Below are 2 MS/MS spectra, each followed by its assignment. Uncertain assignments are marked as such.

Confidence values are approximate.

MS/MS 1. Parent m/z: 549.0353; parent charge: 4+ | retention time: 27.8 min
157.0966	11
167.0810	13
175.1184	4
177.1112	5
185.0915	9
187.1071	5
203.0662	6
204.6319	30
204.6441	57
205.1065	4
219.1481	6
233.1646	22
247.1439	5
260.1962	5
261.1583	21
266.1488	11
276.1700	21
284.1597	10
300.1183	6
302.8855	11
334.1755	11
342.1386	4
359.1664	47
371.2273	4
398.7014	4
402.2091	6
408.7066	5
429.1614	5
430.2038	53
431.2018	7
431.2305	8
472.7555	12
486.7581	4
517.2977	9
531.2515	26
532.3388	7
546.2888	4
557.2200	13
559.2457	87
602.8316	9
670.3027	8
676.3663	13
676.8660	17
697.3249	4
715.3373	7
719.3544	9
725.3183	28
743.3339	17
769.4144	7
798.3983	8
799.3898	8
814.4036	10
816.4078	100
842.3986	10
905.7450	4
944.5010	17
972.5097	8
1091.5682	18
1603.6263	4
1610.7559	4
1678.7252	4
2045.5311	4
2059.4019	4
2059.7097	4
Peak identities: 816.4078 is y7; 944.5010 is y8; 472.7555 is y8^2; 719.3544 is b6; 517.2977 is y4; 799.3898 is y7-NH3; 798.3983 is y7-H2O; 408.7066 is y7^2; 175.1184 is y1
Proposed peptide: NC(cam)FALLTTPETKPSDTQIR with an M+1 precursor (55%)

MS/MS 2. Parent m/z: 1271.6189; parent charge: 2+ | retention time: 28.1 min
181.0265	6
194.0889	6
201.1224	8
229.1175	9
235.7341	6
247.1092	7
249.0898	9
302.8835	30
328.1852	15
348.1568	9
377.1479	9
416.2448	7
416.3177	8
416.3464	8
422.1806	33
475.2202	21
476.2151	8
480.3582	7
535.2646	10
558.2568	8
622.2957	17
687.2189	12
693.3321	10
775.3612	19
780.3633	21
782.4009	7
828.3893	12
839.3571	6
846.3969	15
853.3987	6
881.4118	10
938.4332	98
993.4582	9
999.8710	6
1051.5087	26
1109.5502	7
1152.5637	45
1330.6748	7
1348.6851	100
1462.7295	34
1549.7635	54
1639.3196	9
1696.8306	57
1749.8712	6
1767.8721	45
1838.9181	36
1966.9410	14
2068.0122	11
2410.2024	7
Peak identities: 1348.6851 is y13; 938.4332 is y9; 1696.8306 is y16; 1549.7635 is y15; 1767.8721 is y17; 1152.5637 is y11; 1462.7295 is y14; 422.1806 is y3; 1051.5087 is y10; 780.3633 is y7; 475.2202 is b4; 775.3612 is b7; 622.2957 is y5; 846.3969 is b8; 328.1852 is b3; 1966.9410 is y19; 828.3893 is b8-H2O; 2068.0122 is y20; 693.3321 is y6; 535.2646 is y4; 881.4118 is y8; 993.4582 is b9; 229.1175 is b2; 377.1479 is int(M(ox)TQ); 348.1568 is int(VM(ox)T); 249.0898 is int(M(ox)T); 558.2568 is b5-H2O; 476.2151 is int(VM(ox)TQ); 201.1224 is a2; 1330.6748 is y13-H2O; 247.1092 is int(VM(ox)); 782.4009 is b8-CH4SO
Proposed peptide: DIVM(ox)TQAAFSNPVTLGTSASISC(cam)R (75%)

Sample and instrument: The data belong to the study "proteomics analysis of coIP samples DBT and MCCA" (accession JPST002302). Organism of origin: Mus musculus. Conditions of this sample: genotype: wild type; treatment: anti-MCCA antibody pull-down. Proteins were subjected to digestion with trypsin. MS2 spectra: HCD, acquired on Q Exactive.